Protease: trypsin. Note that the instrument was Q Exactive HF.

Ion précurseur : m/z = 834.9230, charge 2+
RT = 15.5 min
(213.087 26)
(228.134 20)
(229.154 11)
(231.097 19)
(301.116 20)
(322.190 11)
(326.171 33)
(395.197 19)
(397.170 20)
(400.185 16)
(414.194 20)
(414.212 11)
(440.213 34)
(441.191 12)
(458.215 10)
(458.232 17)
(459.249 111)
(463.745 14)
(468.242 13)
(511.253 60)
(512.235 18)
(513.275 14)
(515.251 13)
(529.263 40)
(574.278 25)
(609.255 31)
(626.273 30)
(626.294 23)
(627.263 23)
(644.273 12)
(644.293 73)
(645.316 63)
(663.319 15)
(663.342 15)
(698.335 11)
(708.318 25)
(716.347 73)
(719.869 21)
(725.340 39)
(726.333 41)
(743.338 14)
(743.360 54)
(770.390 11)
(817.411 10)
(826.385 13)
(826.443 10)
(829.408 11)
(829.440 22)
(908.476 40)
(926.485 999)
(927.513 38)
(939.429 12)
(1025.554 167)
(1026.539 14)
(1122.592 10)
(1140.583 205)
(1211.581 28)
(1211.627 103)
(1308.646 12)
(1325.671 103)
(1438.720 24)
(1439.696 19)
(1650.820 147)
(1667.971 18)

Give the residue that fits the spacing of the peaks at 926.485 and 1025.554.
They sit 99.069 apart, and that matches valine (V) (residue mass 99.068).

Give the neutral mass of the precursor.
By the relation M = (m/z − 1.00728) × 2, M is 1667.831 Da.

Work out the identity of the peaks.
322.19 -> y2 +FR, 459.25 -> y3 +H, 574.28 -> y4 +D, 645.32 -> y5 +A, 716.35 -> y6 +A, 829.44 -> y7 +L, 926.49 -> y8 +P, 463.75 -> y8++, 1025.55 -> y9 +V, 513.28 -> y9++, 1140.58 -> y10 +D, 1211.63 -> y11 +A, 1325.67 -> y12 +N, 663.34 -> y12++, 1438.72 -> y13 +L, 719.87 -> y13++, 770.39 -> y14++ +T, 231.10 -> b2 +ET, 458.23 -> b4 +LN, 529.26 -> b5 +A, 644.29 -> b6 +D, 743.36 -> b7 +V, 698.34 -> y6-H2O, 908.48 -> y8-H2O, 1308.65 -> y12-NH3, 213.09 -> b2-H2O, 326.17 -> b3-H2O, 440.21 -> b4-H2O, 441.19 -> b4-NH3, 511.25 -> b5-H2O, 512.24 -> b5-NH3, 626.27 -> b6-H2O, 627.26 -> b6-NH3, 725.34 -> b7-H2O, 726.33 -> b7-NH3, 228.13 -> LN internal, 301.12 -> NAD internal, 400.19 -> NADV internal

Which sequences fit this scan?
ETLNADVPLAADHFR, probability 99%